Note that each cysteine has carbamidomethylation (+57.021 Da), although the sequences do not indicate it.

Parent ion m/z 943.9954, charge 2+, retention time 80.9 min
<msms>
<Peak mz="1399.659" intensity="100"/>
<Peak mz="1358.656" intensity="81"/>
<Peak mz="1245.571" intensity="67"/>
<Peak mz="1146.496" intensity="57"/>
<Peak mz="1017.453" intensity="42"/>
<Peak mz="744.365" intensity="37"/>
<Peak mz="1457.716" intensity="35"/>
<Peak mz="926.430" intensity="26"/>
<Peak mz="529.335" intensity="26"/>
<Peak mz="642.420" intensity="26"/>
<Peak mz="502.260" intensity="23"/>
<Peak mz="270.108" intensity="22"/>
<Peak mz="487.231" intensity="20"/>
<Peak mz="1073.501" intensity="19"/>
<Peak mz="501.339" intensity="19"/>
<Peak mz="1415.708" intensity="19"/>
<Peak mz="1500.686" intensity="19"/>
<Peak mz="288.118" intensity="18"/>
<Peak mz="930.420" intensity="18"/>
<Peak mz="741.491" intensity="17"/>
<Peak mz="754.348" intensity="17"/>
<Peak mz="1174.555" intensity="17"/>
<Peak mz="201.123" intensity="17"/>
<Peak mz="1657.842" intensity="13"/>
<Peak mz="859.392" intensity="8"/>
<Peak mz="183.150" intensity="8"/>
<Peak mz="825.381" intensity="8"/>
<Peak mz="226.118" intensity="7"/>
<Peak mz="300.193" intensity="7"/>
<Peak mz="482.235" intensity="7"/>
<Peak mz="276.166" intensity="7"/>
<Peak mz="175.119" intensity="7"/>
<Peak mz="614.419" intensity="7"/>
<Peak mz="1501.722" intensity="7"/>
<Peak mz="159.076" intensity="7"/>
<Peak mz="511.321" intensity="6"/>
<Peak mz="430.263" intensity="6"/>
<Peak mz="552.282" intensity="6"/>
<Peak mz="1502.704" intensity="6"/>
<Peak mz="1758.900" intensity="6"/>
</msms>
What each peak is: y(1) +R (175.119) | y(2) +T (276.166) | y(4) +PE (502.260) | y(6) +NQ (744.365) | y(7) +D (859.392) | y(8) +A (930.420) | y(9) +S (1017.453) | y(10) +E (1146.496) | y(11) +V (1245.571) | y(12) +I (1358.656) | y(13) +V (1457.716) | y(15) +SL (1657.842) | y(16) +T (1758.900) | b(4) (430.263) | b(5) +V (529.335) | b(6) +I (642.420) | b(7) +V (741.491) | b(5)-H2O (511.321) | a(5) (501.339) | internal SA (159.076) | internal SL (201.123) | internal QP (226.118) | internal ESA-H2O (270.108) | internal ESA (288.118) | internal SLV (300.193)
First choice: KTSLVIVESADNQPETR, 0.99
Mods: none
Mass error: +0.9 ppm
Intensity explained: 67%
Residues whose order the peaks leave open: S3-L4, N12-Q13, P14-E15

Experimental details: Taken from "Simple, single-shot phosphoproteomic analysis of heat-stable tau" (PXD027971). The study covers Macaca mulatta and Rattus norvegicus. The sample: material: dorsolateral prefrontal cortex; time: 25.3 years of age; age group: aged; extract: heat-stable fraction, total lysate (unenriched). Proteins were subjected to digestion with trypsin. MS used: Q Exactive.